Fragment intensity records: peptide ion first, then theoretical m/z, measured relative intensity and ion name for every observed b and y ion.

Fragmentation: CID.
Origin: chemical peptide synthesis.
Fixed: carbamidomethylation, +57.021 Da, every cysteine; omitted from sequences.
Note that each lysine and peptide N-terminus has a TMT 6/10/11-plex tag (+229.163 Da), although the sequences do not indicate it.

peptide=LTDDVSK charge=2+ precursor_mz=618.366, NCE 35
343.254(26.0) "b1",
376.276(21.0) "y1",
444.302(10.0) "b2",
463.308(27.0) "y2",
559.329(92.0) "b3",
562.376(100.0) "y3",
674.356(93.0) "b4",
677.403(80.0) "y4",
773.424(16.0) "b5",
792.430(17.0) "y5",
860.456(9.0) "b6",
893.478(43.0) "y6"

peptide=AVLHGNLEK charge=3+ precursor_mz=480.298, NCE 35
301.207(2.0) "b1",
309.705(3.0) "y3(2+)",
325.713(55.0) "b4(2+)",
354.224(42.0) "b5(2+)",
366.726(2.0) "y4(2+)",
376.276(47.0) "y1",
395.237(5.0) "y5(2+)",
400.276(15.0) "b2",
411.245(100.0) "b6(2+)",
463.766(24.0) "y6(2+)",
467.787(68.0) "b7(2+)",
505.318(80.0) "y2",
513.360(66.0) "b3",
532.309(18.0) "b8(2+)",
618.402(37.0) "y3",
650.419(22.0) "b4",
707.440(3.0) "b5",
732.445(18.0) "y4",
789.467(35.0) "y5"

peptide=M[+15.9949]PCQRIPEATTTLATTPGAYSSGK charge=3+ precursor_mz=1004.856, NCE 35
376.276(21.4) "y1",
377.206(14.3) "b1",
433.297(14.3) "y2",
498.272(35.7) "y8(2+)",
520.329(14.3) "y3",
548.795(14.3) "y9(2+)",
607.361(35.7) "y4",
629.318(14.3) "b8(2+)",
715.360(14.3) "b10(2+)",
741.904(14.3) "y13(2+)",
770.425(35.7) "y5",
792.428(7.1) "y14(2+)",
816.408(35.7) "b12(2+)",
841.462(42.8) "y6",
842.951(14.3) "y15(2+)",
872.950(50.0) "b13(2+)",
878.470(7.1) "y16(2+)",
898.483(42.8) "y7",
908.468(92.9) "b14(2+)",
918.449(42.8) "b5",
942.991(21.4) "y17(2+)",
958.992(100.0) "b15(2+)",
991.518(35.7) "y18(2+)",
1096.584(50.0) "y9",
1122.072(28.6) "b19(2+)",
1197.631(35.7) "y10",
1247.119(7.1) "b21(2+)",
1257.628(7.1) "b8",
1268.668(28.6) "y11",
1270.155(21.4) "y22(2+)",
1290.635(14.3) "b22(2+)",
1319.146(71.4) "b23(2+)",
1381.752(14.3) "y12",
1429.713(28.6) "b10",
1482.800(14.3) "y13"

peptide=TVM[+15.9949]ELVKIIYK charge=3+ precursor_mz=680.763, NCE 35
376.276(28.6) "y1",
539.339(28.6) "y2",
561.886(14.3) "y5(2+)",
638.391(42.8) "b7(2+)",
652.423(100.0) "y3",
667.962(14.3) "y7(2+)",
694.933(28.6) "b8(2+)",
751.475(28.6) "b9(2+)",
765.507(14.3) "y4"

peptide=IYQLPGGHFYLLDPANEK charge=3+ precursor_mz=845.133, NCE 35
343.254(4.0) "b1",
376.276(9.0) "y1",
394.229(2.0) "y5(2+)",
505.318(4.0) "y2",
506.318(2.0) "b2",
548.311(27.0) "b8(2+)",
564.827(1.0) "y8(2+)",
619.361(5.0) "y3",
621.845(42.0) "b9(2+)",
634.376(5.0) "b3",
646.358(1.0) "y9(2+)",
690.398(5.0) "y4",
703.377(41.0) "b10(2+)",
719.893(12.0) "y10(2+)",
747.460(16.0) "b4",
759.919(56.0) "b11(2+)",
787.451(100.0) "y5",
788.422(30.0) "y11(2+)",
816.933(59.0) "y12(2+)",
873.974(84.0) "b13(2+)",
893.970(5.0) "y14(2+)",
901.534(3.0) "b6",
902.478(35.0) "y6",
922.501(3.0) "b14(2+)",
950.512(1.0) "y15(2+)",
958.556(10.0) "b7",
1014.541(2.0) "y16(2+)",
1015.562(23.0) "y7",
1079.562(8.0) "b17(2+)",
1095.615(8.0) "b8",
1096.073(4.0) "y17(2+)",
1128.646(10.0) "y8",
1242.683(1.0) "b9",
1291.710(8.0) "y9",
1438.778(2.0) "y10",
1631.915(1.0) "b12",
1746.942(1.0) "b13"

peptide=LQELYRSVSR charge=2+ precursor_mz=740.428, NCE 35
343.254(25.0) "b1",
448.251(37.5) "y4",
471.313(12.5) "b2",
505.275(12.5) "y8(2+)",
516.806(12.5) "b6(2+)",
569.304(25.0) "y9(2+)",
600.355(62.5) "b3",
604.353(12.5) "y5",
609.856(25.0) "b8(2+)",
653.372(87.5) "b9(2+)",
713.440(100.0) "b4",
876.503(12.5) "b5",
880.500(25.0) "y7",
1032.604(37.5) "b6",
1305.736(50.0) "b9"

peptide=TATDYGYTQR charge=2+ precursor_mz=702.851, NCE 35
303.178(3.0) "y2",
331.218(5.0) "b1",
402.255(5.0) "b2",
404.225(1.0) "y3",
503.303(4.0) "b3",
567.289(1.0) "y4",
618.330(86.0) "b4",
624.310(4.0) "y5",
781.393(5.0) "b5",
787.373(100.0) "y6",
838.414(11.0) "b6",
902.400(4.0) "y7",
1001.478(11.0) "b7",
1003.448(7.0) "y8",
1074.485(11.0) "y9",
1102.525(5.0) "b8",
1230.584(6.0) "b9"